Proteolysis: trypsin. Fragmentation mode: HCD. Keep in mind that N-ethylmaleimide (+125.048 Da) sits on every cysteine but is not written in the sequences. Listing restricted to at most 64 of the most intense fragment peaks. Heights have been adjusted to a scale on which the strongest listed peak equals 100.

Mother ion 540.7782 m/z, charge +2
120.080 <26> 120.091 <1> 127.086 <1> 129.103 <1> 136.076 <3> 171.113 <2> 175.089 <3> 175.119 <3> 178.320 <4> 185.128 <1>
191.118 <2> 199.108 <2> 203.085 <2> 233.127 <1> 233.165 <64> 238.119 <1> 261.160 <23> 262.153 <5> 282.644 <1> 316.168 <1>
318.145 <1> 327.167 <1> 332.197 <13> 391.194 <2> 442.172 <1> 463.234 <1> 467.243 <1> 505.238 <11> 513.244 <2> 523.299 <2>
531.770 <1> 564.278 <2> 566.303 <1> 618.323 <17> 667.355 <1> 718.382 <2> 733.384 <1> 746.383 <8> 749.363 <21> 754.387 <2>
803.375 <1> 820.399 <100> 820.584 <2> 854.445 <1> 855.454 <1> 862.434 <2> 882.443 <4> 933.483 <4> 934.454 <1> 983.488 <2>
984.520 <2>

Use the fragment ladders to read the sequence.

The neutral mass is 1079.542 Da for the 2+ precursor at m/z 540.7782.

y ladder, read from the C-terminal end, beginning with water plus a proton (19.018):
y1 175.119: +156.101 = R
y2 262.153: +87.034 = S
y3 391.194: +129.041 = E
y4 505.238: +114.044 = N
y5 618.323: +113.085 = L/I
y6 749.363: +131.040 = M
y7 820.399: +71.036 = A
y8 933.483: +113.084 = L/I
MH+ minus the last y ion: 147.07 = F

b-ion series, N-terminus onward, starting at 1.007 (a proton):
b2 261.160: +260.153 = possibly F + L/I (order not shown)
b3 332.197: +71.037 = A
b4 463.234: +131.037 = M

The matching peptide is FIAMLNESR; 1079.543 Da is its calculated mass. The mass differences alone cannot distinguish L from I.

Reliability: 99%
Assignments:
120.080: imm F
175.089: int(AM-CO)
175.119: y1
185.128: int(IA)
203.085: int(AM)
233.165: a2
261.160: b2
262.153: y2
316.168: int(IAM)
332.197: b3
391.194: y3
463.234: b4
467.243: y8++
505.238: y4
531.770: prec-H2O++
618.323: y5
749.363: y6
803.375: y7-NH3
820.399: y7
933.483: y8